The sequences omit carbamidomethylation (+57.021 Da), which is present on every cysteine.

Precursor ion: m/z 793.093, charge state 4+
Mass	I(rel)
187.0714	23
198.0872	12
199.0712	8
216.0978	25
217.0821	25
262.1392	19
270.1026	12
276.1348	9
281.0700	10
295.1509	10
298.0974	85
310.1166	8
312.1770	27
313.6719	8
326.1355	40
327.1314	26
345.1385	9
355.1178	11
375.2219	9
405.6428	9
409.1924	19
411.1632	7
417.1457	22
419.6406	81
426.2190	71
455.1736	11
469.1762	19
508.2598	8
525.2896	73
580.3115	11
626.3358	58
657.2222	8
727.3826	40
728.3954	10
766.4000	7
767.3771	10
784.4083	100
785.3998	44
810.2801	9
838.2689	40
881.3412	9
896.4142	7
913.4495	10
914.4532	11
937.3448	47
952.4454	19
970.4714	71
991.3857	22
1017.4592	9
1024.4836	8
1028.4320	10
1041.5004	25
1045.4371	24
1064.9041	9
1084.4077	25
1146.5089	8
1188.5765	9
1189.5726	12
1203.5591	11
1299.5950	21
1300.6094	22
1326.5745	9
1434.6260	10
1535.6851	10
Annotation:
y2+ +HR	312.1770
y3+ +N	426.2190
y4+ +V	525.2896
y5+ +T	626.3358
y5++	313.6719
y6+ +T	727.3826
y7+ +G	784.4083
y7+++	262.1392
y8+ +E	913.4495
y9+ +G	970.4714
y10+ +A	1041.5004
y11+ +F	1188.5765
y13+ +MD	1434.6260
y14+ +T	1535.6851
b2+ +HC	298.0974
b5++ +HCN	355.1178
b6+ +E	838.2689
b6++	419.6406
b7+ +V	937.3448
b7++	469.1762
b8+ +F	1084.4077
b16++	991.3857
y2-NH3+	295.1509
y3-NH3+	409.1924
y4-NH3+	508.2598
y7-H2O+	766.4000
y7-NH3+	767.3771
y8-NH3+	896.4142
y9-H2O+	952.4454
y10-NH3+	1024.4836
b3-H2O+	417.1457
a2+	270.1026
a6+	810.2801
int(GE)	187.0714
int(FQ)	276.1348
int(GDH)	310.1166
int(GEGT)	345.1385
int(GDHT)	411.1632
y8+ M+1	914.4532
y11+ M+1	1189.5726
Ranking:
1. HCHCNEVFQLGDHTMDFAGEGTTVNHR, 99%
Modified residues: only the fixed ones; Formula: C131H193N43O44S3; Intensity explained: 74%; Cleavages seen: 17 of 26; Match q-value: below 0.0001; Protein: Uncharacterized protein (LMXM_06_0270, E9AKQ5); Position in protein: 231-257; Taxon: Leishmania mexicana; Stretches of unproven order: H1-C2, H3-N5, Q9-H13, M15-D16, H26-R27

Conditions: The sample analysed here came from Leishmania mexicana MHOM/GT/2001/U1103. The proteins had been digested by trypsin. MS2 spectra: HCD, acquired on Q Exactive.